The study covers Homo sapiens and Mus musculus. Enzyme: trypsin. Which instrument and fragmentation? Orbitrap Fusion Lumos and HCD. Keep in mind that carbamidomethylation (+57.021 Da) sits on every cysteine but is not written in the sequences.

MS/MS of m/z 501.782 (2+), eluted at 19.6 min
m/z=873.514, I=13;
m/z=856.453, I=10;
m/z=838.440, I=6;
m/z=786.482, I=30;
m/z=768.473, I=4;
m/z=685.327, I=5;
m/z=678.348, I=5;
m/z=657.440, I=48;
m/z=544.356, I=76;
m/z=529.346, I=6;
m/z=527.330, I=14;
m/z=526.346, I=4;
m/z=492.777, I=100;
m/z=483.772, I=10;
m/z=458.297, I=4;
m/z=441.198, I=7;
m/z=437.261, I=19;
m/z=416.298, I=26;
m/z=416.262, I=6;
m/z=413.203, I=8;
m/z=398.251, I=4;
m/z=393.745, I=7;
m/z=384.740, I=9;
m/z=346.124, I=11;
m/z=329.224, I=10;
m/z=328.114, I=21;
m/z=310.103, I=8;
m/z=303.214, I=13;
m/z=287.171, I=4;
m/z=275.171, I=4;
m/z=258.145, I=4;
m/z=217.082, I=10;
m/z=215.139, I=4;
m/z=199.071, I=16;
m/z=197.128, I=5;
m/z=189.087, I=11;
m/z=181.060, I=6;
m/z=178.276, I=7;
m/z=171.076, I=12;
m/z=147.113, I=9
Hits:
1. ESEIQLRK	almost certain
Mods: none; Bonds covered: 7 of 7; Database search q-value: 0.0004; Observed mass: 1001.549 Da; Order not shown by the fragments: none
Fragment matches: 147.113 [y1 +K] | 303.214 [y2 +R] | 416.298 [y3 +L] | 544.356 [y4 +Q] | 657.440 [y5 +I] | 329.224 [y5++] | 786.482 [y6 +E] | 393.745 [y6++] | 873.514 [y7 +S] | 437.261 [y7++] | 217.082 [b2 +ES] | 346.124 [b3 +E] | 856.453 [b7] | 526.346 [y4-H2O] | 527.330 [y4-NH3] | 768.473 [y6-H2O] | 384.740 [y6-H2O++] | 199.071 [b2-H2O] | 328.114 [b3-H2O] | 441.198 [b4-H2O] | 838.440 [b7-H2O] | 189.087 [a2] | 492.777 [prec-H2O++] | 398.251 [int. QLR]